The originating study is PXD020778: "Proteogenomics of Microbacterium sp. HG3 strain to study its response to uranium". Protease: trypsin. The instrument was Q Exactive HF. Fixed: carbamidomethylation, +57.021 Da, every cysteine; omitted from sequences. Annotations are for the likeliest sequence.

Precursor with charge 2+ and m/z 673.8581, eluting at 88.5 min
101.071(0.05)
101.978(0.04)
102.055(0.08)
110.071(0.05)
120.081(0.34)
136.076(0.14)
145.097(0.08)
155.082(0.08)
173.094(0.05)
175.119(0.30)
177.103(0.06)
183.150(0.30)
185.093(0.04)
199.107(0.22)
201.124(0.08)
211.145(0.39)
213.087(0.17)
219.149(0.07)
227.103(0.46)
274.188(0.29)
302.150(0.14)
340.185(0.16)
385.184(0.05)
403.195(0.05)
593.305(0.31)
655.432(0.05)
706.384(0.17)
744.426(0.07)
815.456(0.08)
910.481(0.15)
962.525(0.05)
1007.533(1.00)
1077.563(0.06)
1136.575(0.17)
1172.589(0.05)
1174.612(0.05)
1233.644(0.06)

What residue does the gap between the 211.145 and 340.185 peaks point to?
The spacing of 129.040 matches glutamate (E), whose residue mass is 129.043.

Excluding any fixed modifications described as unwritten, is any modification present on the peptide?
Nope.

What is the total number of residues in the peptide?
Its length is 12 residues.

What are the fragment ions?
102.055 (imm E); 120.081 (imm F); 155.082 (internal PG); 175.119 (y(1)+); 183.150 (a(2)+); 199.107 (internal PE-CO); 211.145 (b(2)+); 227.103 (internal PE); 302.150 (internal PGF); 340.185 (b(3)+); 593.305 (y(5)+); 706.384 (y(6)+); 910.481 (y(8)+); 1007.533 (y(9)+); 1136.575 (y(10)+)

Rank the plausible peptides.
  LPEPGFIGVFDR - firm, 99%

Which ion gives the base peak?
m/z 1007.533 is y(9)+: the last 9 residues (PGFIGVFDR), charge 1+.

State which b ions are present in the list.
b2 and b3.